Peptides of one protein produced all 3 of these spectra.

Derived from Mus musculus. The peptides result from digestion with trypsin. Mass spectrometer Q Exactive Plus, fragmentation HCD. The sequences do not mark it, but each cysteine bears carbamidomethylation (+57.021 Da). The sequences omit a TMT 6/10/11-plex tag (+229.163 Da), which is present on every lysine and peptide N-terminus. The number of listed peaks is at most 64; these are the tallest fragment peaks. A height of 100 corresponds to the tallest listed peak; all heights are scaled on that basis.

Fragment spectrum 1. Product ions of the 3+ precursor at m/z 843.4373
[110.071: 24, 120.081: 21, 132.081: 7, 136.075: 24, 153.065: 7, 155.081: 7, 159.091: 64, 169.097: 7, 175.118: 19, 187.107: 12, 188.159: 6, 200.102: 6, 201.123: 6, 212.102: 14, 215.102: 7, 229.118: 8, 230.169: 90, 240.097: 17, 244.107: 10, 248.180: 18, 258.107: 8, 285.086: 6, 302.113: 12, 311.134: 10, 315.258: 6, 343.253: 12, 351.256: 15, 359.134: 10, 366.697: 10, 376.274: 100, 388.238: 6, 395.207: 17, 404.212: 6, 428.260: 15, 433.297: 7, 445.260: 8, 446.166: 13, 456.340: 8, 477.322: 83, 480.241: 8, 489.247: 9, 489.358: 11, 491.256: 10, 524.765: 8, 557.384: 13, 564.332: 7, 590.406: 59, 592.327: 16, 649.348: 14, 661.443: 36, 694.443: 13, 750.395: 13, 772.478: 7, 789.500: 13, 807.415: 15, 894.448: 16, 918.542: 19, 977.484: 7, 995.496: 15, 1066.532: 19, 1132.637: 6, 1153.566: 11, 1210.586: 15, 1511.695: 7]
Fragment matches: 376.274 y1 | 477.322 y2 | 590.406 y3 | 661.443 y4 | 789.500 y5 | 918.542 y6 | 1132.637 y8 | 388.238 b2 | 445.260 b3 | 592.327 b4 | 649.348 b5 | 750.395 b6 | 807.415 b7 | 894.448 b8 | 995.496 b9 | 1066.532 b10 | 1153.566 b11 | 1210.586 b12 | 1511.695 b14 | 772.478 y5-NH3 | 977.484 b9-H2O | 564.332 a4 | 187.107 int DV-CO | 200.102 int QA | 201.123 int VE-CO | 215.102 int DV | 229.118 int VE | 240.097 int EQ-H2O | 244.107 int GW | 258.107 int EQ | 302.113 int WD | 359.134 int GWD | 446.166 int SGWD | 120.081 F immonium | 159.091 W immonium | 230.169 cleaved tag
Candidates:
* GTGFGTGSTASGWDVEQALTK: 99%

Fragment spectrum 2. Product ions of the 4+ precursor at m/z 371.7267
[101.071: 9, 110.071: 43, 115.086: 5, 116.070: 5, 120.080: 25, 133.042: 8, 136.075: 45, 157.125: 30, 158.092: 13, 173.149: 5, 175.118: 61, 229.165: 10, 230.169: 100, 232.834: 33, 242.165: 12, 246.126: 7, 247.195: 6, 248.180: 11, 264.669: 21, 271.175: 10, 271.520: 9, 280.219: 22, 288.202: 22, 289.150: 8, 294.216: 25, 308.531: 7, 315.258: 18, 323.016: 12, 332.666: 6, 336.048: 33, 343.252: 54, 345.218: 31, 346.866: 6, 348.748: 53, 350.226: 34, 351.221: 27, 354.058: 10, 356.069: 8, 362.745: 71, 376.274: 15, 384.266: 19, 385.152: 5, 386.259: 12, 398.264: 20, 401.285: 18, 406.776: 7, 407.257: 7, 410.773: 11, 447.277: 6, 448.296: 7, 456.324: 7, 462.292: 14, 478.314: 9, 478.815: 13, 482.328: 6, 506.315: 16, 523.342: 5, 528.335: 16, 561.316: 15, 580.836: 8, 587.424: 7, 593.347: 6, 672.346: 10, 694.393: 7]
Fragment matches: 175.118 y1 | 288.202 y2 | 401.285 y3 | 561.316 y4 | 587.424 b1 | 294.216 b1^2 | 362.745 b2^2 | 242.165 b2^3 | 398.264 b3^2 | 462.292 b4^2 | 308.531 b4^3 | 158.092 y1-NH3 | 271.175 y2-NH3 | 672.346 y5-NH3 | 101.071 Q immonium | 110.071 H immonium | 133.042 C(cam) immonium | 230.169 cleaved tag
Candidates:
* KHAQCLLR: 99%

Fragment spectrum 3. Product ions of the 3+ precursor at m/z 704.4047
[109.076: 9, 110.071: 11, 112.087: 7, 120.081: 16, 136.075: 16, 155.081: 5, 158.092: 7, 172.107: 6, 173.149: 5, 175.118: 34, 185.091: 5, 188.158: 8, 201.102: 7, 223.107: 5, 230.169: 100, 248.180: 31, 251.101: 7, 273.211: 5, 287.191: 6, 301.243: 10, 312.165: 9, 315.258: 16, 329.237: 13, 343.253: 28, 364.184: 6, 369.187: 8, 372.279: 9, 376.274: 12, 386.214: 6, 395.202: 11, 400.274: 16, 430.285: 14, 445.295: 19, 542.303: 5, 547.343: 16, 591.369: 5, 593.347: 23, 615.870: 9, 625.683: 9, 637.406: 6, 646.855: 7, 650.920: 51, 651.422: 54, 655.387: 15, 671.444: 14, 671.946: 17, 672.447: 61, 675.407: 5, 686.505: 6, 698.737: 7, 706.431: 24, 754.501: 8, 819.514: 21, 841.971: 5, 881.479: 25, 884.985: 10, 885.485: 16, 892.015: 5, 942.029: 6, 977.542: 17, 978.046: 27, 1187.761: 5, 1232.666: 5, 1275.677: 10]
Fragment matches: 175.118 y1 | 386.214 y4 | 542.303 y6 | 655.387 y7 | 881.479 y9 | 646.855 y13^2 | 884.985 y17^2 | 343.253 b1 | 430.285 b2 | 593.347 b3 | 706.431 b4 | 819.514 b5 | 615.870 b9^2 | 892.015 b15^2 | 158.092 y1-NH3 | 312.165 y3-NH3 | 369.187 y4-NH3 | 1275.677 y13-NH3 | 315.258 a1 | 698.737 precursor-NH3^3 | 364.184 int SYL | 112.087 R-NH3 immonium | 136.075 Y immonium | 230.169 cleaved tag | 885.485 y17^2 isotope
Candidates:
* LSYLLPSARPELGVGPGR: 99%

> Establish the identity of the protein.
Dual E2 ubiquitin-conjugating enzyme/E3 ubiquitin-protein ligase BIRC6 (Birc6, O88738).